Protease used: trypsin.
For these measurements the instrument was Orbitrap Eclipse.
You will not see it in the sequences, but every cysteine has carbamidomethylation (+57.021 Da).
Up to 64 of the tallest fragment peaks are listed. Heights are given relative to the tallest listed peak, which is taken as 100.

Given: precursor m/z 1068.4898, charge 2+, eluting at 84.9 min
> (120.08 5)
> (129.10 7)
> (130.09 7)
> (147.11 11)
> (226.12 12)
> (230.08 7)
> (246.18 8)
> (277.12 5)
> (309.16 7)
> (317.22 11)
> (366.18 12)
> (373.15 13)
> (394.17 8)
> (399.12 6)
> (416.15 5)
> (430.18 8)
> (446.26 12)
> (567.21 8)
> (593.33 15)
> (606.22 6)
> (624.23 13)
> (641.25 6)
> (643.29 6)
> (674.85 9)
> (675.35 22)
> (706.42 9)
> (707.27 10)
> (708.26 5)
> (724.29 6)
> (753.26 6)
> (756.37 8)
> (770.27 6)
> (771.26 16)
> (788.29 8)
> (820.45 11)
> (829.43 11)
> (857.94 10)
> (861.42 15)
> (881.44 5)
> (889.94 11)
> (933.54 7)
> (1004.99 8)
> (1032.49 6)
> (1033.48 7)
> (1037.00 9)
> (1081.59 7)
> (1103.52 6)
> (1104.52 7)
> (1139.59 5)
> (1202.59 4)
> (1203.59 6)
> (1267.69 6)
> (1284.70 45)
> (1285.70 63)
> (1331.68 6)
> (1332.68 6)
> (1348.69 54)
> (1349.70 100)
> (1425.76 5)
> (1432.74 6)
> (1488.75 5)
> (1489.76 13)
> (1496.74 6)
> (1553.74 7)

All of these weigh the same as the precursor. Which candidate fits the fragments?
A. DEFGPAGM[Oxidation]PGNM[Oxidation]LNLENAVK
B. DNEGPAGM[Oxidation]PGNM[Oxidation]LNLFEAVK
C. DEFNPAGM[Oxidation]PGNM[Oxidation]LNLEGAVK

Result: B, DNEGPAGM[Oxidation]PGNM[Oxidation]LNLFEAVK. Compare the matched b and y ions: 3 for A, 13 for B and 3 for C.

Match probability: 0.99
Fragment assignments: imm. F = 120.08, y(1)-H2O = 129.10, y(1)-NH3 = 130.09, y(1) = 147.11, int GPA = 226.12, b(2) = 230.08, y(2) = 246.18, y(3) = 317.22, int PAGM[Oxidation] = 373.15, b(4)-NH3 = 399.12, y(4) = 446.26, b(6)-NH3 = 567.21, y(5) = 593.33, b(7)-NH3 = 624.23, b(7) = 641.25, int PGNM[Oxidation]LN = 643.29, y(12)^2+ = 674.85, y(6) = 706.42, b(8)-CH4SO = 724.29, b(8)-H2O = 770.27, b(8)-NH3 = 771.26, b(8) = 788.29, y(7) = 820.45, y(8) = 933.54, y(12)-CH4SO = 1284.70, y(12)-CH4SO iso1 = 1285.70, y(12)-NH3 = 1331.68, y(12)-NH3 iso1 = 1332.68, y(12) = 1348.69, y(14)-CH4SO = 1488.75